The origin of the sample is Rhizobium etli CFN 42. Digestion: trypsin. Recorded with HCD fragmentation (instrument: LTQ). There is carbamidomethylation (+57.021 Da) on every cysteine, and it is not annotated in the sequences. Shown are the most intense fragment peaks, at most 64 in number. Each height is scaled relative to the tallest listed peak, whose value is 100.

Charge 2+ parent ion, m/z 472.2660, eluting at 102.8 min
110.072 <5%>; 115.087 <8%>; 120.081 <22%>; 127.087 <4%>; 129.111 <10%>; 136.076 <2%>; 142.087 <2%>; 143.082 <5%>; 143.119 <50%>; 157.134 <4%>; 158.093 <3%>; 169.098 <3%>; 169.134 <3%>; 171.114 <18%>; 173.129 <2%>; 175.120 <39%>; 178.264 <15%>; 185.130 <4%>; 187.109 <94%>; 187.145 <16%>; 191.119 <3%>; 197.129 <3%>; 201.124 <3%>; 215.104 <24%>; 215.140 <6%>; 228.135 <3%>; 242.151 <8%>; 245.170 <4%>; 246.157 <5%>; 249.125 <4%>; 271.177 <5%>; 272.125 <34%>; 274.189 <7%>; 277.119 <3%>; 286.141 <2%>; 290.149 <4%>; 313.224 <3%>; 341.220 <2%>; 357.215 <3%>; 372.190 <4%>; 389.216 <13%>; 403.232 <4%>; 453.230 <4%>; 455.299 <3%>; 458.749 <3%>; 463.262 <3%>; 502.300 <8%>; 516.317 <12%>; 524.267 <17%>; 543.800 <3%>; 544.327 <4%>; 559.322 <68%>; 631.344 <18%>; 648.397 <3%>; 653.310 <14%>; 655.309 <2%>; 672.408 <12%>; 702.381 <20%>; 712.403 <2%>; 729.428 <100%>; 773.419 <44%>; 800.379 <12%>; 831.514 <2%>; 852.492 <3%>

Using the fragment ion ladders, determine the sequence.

Precursor m/z = 472.2660, charge = 2+, neutral mass = 942.517 Da.

Reading the y ions from the C-terminus, with water plus a proton (19.018) as the start:
y1 175.120: +156.102 = R
y2 290.149: +115.029 = D
y3 389.216: +99.067 = V
y4 502.300: +113.084 = L/I
y5 559.322: +57.022 = G
y6 672.408: +113.086 = L/I
y7 729.428: +57.020 = G
The last y ion falls 214.10 short of MH+, which corresponds to tentatively D + V, order unknown

Reading from the N-terminal end, the b series starts at a proton (1.007):
b2 215.104: +214.097 = tentatively D + V, order unknown
b3 272.125: +57.021 = G

The steps fix [214.097 Da]GLGLVDR, where a mass stands for residues that they leave open. Mass does not tell L from I, so L stands for either.

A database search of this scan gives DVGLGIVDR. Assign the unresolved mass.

214.097: DV, 214.095 by calculation
Calculated mass 942.513 Da; observed 942.517 Da.

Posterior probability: 0.99
Fragment ions:
* 143.119 = int(GL-CO)
* 158.093 = y_1-NH3
* 171.114 = int(GL)
* 175.120 = y_1
* 187.109 = a_2
* 215.104 = b_2
* 228.135 = int(GLG)
* 272.125 = b_3
* 290.149 = y_2
* 341.220 = int(GLGI)
* 372.190 = y_3-NH3
* 389.216 = y_3
* 463.262 = p-H2O 2+
* 502.300 = y_4
* 559.322 = y_5
* 672.408 = y_6
* 712.403 = y_7-NH3
* 729.428 = y_7
Further peaks fit a co-eluting peptide: AAFEAFMR/2 at m/z 471.73, with b_2 143.082, y_3 453.230, y_4 524.267, y_5 653.310, y_6 800.379